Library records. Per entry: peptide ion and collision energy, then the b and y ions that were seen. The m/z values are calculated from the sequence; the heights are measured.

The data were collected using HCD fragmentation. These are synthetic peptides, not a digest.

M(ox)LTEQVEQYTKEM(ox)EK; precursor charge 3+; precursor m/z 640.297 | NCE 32
147.113 142 y1
261.127 610 b2
276.155 54 y2
362.174 144 b3
391.192 33 y6²⁺
423.191 123 y3
472.723 52 y7²⁺
536.753 101 y8²⁺
552.233 195 y4
601.274 287 y9²⁺
650.808 242 y10²⁺
680.328 177 y5
714.837 350 y11²⁺
779.359 451 y12²⁺
781.376 291 y6
829.883 999 y13²⁺
886.425 176 y14²⁺
944.439 330 y7
1072.498 196 y8
1201.541 264 y9
1300.609 52 y10

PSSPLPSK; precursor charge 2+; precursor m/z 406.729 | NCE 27
147.113 469 y1
185.092 466 b2
234.145 134 y2
272.124 159 b3
331.198 799 y3
482.261 186 b5
541.334 538 y5
628.366 826 y6
715.398 999 y7

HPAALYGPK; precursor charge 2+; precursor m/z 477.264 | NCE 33
147.113 250 y1
235.119 437 b2
244.166 334 y2
301.187 260 y3
408.734 546 y8²⁺
464.250 249 y4
490.277 41 b5
577.334 64 y5
648.372 215 y6
710.362 64 b7
719.409 362 y7
807.415 44 b8
816.461 999 y8

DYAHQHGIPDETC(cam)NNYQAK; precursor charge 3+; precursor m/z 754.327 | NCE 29
147.113 558 y1
218.150 227 y2
346.208 129 y3
405.170 807 b7²⁺
461.712 299 b8²⁺
567.752 152 b10²⁺
615.252 231 b5
670.283 909 y11²⁺
737.358 322 y6
809.333 614 b7
897.388 351 y7
922.417 999 b8
1127.479 187 y9
1242.505 184 y10
1339.558 290 y11

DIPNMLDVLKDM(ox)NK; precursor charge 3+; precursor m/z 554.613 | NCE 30
147.113 71 y1
229.118 146 b2
261.156 28 y2
326.160 24 y5²⁺
326.171 24 b3
382.702 23 y6²⁺
408.191 67 y3
432.236 95 y7²⁺
489.750 34 y8²⁺
523.218 99 y4
546.292 81 y9²⁺
571.254 161 b5
611.812 162 y10²⁺
651.313 140 y5
668.834 308 y11²⁺
717.360 999 y12²⁺
764.397 96 y6
863.466 65 y7
978.492 123 y8
1091.577 82 y9
1222.617 36 y10
1336.660 10 y11

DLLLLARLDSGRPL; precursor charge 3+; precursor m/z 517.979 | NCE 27
132.102 2 y1
229.118 323 b2
342.202 175 b3
398.258 5 b7²⁺
442.277 12 y4
455.286 43 b4
457.264 25 y8²⁺
492.783 213 y9²⁺
512.313 7 b9²⁺
529.309 43 y5
549.325 666 y10²⁺
568.370 8 b5
605.867 999 y11²⁺
644.336 15 y6
662.409 891 y12²⁺
757.420 9 y7
795.509 14 b7

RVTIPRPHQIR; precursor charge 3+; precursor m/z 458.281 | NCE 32
175.119 999 y1
277.164 69 y4²⁺
288.203 102 y2
325.690 264 y5²⁺
357.224 177 b3
362.235 445 b6²⁺
470.309 379 b4
479.291 345 b8²⁺
543.320 576 b9²⁺
553.320 200 y4
559.333 570 y9²⁺
599.862 393 b10²⁺
608.867 794 y10²⁺
650.373 964 y5

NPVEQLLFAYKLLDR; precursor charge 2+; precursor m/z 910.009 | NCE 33
175.119 458 y1
212.103 448 b2
290.146 123 y2
311.171 791 b3
403.230 156 y3
440.214 438 b4
513.293 21 y8²⁺
516.314 244 y4
568.273 333 b5
569.835 16 y9²⁺
626.377 31 y10²⁺
644.409 193 y5
681.357 331 b6
690.406 46 y11²⁺
754.927 97 y12²⁺
794.441 103 b7
804.461 77 y13²⁺
807.472 324 y6
852.988 285 y14²⁺
878.509 586 y7
941.509 34 b8
1012.546 34 b9
1025.578 999 y8
1138.662 923 y9
1251.746 489 y10
1379.805 451 y11
1416.789 17 b12
1508.847 569 y12
1607.916 119 y13
1644.900 21 b14

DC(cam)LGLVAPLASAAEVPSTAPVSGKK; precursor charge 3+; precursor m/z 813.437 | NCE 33
147.113 34 y1
275.208 20 y2
276.065 614 b2
308.195 9 y6²⁺
332.229 31 y3
389.149 118 b3
419.261 62 y4
446.170 327 b4
486.280 87 y10²⁺
535.814 10 y11²⁺
559.254 167 b5
615.382 311 y6
658.323 57 b6
686.420 75 y7
714.888 13 y15²⁺
729.360 48 b7
750.407 32 y16²⁺
787.467 46 y8
855.475 194 y18²⁺
874.499 64 y9
890.994 108 y19²⁺
940.528 60 y20²⁺
971.552 999 y10
997.070 18 y21²⁺
1010.534 13 b10
1025.581 42 y22²⁺
1070.620 147 y11
1199.663 123 y12
1270.700 151 y13
1341.737 97 y14
1428.769 157 y15
1499.806 72 y16
1612.891 18 y17
1709.943 62 y18

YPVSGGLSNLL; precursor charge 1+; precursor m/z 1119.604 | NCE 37
132.102 17 y1
245.186 113 y2
261.123 999 b2
360.192 253 b3
447.224 256 b4
504.245 54 b5
561.267 205 b6
674.351 110 b7
761.383 82 b8
875.426 114 b9
956.541 31 y10
988.510 31 b10

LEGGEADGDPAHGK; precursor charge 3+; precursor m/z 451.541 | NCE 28
147.113 36 y1
171.100 6 y3²⁺
204.134 186 y2
243.134 488 b2
255.145 432 y5²⁺
300.155 33 b3
312.659 22 y6²⁺
341.193 165 y3
357.177 21 b4
398.683 62 y8²⁺
412.230 81 y4
434.201 185 y9²⁺
486.219 77 b5
498.723 50 y10²⁺
509.283 999 y5
527.233 101 y11²⁺
555.744 865 y12²⁺
557.257 68 b6
620.265 287 y13²⁺
624.310 88 y6
672.284 34 b7
681.331 344 y7
729.305 11 b8
796.358 391 y8
844.332 27 b9
867.396 258 y9
996.438 11 y10
1053.460 13 y11